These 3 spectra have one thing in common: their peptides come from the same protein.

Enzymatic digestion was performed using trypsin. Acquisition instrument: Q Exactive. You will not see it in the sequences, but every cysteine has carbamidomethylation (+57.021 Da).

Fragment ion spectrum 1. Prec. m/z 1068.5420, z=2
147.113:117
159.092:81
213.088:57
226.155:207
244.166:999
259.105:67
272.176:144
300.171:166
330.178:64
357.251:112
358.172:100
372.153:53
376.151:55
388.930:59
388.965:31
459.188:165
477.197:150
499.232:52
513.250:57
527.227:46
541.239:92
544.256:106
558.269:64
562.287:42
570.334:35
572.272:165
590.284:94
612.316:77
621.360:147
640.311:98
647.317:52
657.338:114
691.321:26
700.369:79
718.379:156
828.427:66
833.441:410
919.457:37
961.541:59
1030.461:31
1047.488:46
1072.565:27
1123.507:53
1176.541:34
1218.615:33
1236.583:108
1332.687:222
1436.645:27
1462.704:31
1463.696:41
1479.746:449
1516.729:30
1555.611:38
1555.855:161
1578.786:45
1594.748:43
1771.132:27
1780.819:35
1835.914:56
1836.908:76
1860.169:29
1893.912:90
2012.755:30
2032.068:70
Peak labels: 147.113 (y1+), 244.166 (y2+), 357.251 (y3+), 621.360 (y5+), 833.441 (y7+), 961.541 (y8+), 1332.687 (y11+), 1479.746 (y12+), 1836.908 (y16+), 300.171 (b2+), 558.269 (b5+), 657.338 (b6+), 1047.488 (b9+), 226.155 (y2-H2O+), 718.379 (y6-H2O+), 1072.565 (y9-NH3+), 1462.704 (y12-NH3+), 541.239 (b5-NH3+), 640.311 (b6-NH3+), 1030.461 (b9-NH3+), 272.176 (a2+), 213.088 (int. PD), 259.105 (int. SGN), 358.172 (int. SGNV), 372.153 (int. NEQ), 376.151 (int. PDY), 477.197 (int. PDYT), 590.284 (int. PDYTI), 159.092 (imm W), 1463.696 (y12-NH3+ iso1)
Candidate peptides:
* IWSGNVFNEQKPDYTIPK, very strong

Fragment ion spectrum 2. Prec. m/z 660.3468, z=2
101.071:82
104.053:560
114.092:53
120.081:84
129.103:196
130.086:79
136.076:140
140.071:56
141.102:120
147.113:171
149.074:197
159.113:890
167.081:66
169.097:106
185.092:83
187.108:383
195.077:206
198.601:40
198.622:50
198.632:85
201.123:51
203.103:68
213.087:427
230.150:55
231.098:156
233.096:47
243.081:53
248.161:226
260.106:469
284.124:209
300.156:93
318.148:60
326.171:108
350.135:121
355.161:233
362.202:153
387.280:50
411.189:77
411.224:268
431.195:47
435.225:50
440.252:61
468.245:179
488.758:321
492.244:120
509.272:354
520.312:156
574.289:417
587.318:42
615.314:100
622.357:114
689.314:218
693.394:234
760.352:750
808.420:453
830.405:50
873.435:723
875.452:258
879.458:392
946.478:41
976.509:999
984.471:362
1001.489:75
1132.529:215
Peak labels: 147.113 (y1+), 362.202 (y3+), 509.272 (y4+), 622.357 (y5+), 693.394 (y6+), 808.420 (y7+), 879.458 (y8+), 976.509 (y9+), 488.758 (y9++), 231.098 (b2+), 129.103 (y1-H2O+), 130.086 (y1-NH3+), 492.244 (y4-NH3+), 587.318 (y11-NH3++), 213.087 (b2-H2O+), 326.171 (b3-H2O+), 203.103 (a2+), 284.124 (int. PAD), 300.156 (int. DAI), 355.161 (int. PADA), 468.245 (int. PADAI), 615.314 (int. PADAIF), 101.071 (imm Q), 120.081 (imm F)
Candidate peptides:
* ETLPADAIFSQK, very strong
Looks chimeric with: SVMQIADYYTK/2 at m/z 659.82, with 187.108 (b2+), 248.161 (y2+), 318.148 (b3+), 411.224 (y3+), 574.289 (y4+), 689.314 (y5+), 760.352 (y6+), 873.435 (y7+), 1001.489 (y8+), 1132.529 (y9+)

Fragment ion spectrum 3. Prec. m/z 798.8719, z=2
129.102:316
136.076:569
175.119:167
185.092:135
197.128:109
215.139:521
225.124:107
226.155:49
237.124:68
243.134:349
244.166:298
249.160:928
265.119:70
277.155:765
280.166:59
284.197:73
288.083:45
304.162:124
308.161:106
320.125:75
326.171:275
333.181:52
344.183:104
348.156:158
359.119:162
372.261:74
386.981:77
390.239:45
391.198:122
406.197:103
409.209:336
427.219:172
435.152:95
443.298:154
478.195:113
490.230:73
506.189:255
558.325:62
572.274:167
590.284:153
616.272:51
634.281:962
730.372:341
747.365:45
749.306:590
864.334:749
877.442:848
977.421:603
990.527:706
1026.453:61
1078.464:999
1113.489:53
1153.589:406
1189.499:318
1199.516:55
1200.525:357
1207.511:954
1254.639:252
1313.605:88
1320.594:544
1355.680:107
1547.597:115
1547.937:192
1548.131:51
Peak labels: 175.119 (y1+), 304.162 (y2+), 490.230 (y4+), 634.281 (y6+), 749.306 (y7+), 864.334 (y8+), 977.421 (y9+), 1078.464 (y10+), 1207.511 (y11+), 1320.594 (y12+), 277.155 (b2+), 390.239 (b3+), 616.272 (y6-H2O+), 1189.499 (y11-H2O+), 249.160 (a2+), 197.128 (int. TL-H2O), 215.139 (int. TL), 288.083 (int. DDG), 406.197 (int. YIE), 136.076 (imm Y)
Candidate peptides:
* LYIETLDDGSGEER, very strong
Looks chimeric with: ELTTYIFGDDAKPK/2 at m/z 799.41, with 243.134 (b2+), 244.166 (y2+), 344.183 (b3+), 372.261 (y3+), 443.298 (y4+), 558.325 (y5+), 730.372 (y7+), 877.442 (y8+), 990.527 (y9+), 1153.589 (y10+), 1254.639 (y11+), 1355.680 (y12+)

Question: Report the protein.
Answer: Methionine--tRNA ligase (metG, A0A0B7GWC0, Treponema phagedenis).

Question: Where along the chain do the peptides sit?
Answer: IWSGNVFNEQKPDYTIPK (521-538), ETLPADAIFSQK (596-607), LYIETLDDGSGEER (627-640).

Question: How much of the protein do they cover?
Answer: 44 of 774 residues covered (6%).